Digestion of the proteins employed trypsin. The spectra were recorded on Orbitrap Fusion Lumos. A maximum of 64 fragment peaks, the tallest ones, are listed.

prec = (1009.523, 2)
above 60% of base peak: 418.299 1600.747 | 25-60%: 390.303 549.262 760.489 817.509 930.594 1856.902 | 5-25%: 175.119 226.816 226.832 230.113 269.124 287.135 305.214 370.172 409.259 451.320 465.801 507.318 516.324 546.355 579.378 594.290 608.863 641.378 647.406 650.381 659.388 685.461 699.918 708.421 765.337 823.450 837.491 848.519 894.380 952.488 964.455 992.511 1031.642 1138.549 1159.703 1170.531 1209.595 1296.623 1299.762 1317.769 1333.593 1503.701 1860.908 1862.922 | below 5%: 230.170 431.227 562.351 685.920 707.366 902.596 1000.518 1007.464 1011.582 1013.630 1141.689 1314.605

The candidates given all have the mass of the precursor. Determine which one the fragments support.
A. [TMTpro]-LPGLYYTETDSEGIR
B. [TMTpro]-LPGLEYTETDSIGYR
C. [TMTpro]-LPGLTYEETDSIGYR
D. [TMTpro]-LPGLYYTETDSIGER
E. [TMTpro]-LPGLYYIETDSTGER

[TMTpro]-LPGLYYIETDSTGER, candidate E.

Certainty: confident, 99%
Ions assigned: y1 = 175.12, y5 = 549.26, y7 = 765.34, y8 = 894.38, y9 = 1007.46, y10 = 1170.53, y11 = 1333.59, y13 = 1503.70, y14 = 1600.75, b1 = 418.30, b4 = 685.46, b5 = 848.52, b6 = 1011.58, y2-NH3 = 287.14, a1 = 390.30, precursor-H2O²⁺ = 1000.52, internal PGLY = 431.23, internal PGLYY = 594.29, cleaved tag = 305.21
Probable second peptide in the scan: [TMTpro]-LQTLGLTQGTVVTISAEGEDEQK[TMTpro]/3 at m/z 1009.22, with y1 = 451.32, b2 = 546.36, y2 = 579.38, b3 = 647.41, y3 = 708.42, b4 = 760.49, b5 = 817.51, y4 = 823.45, b6 = 930.59, y5 = 952.49, b7 = 1031.64, y7 = 1138.55, b8 = 1159.70, y8 = 1209.60, y9 = 1296.62, b10 = 1317.77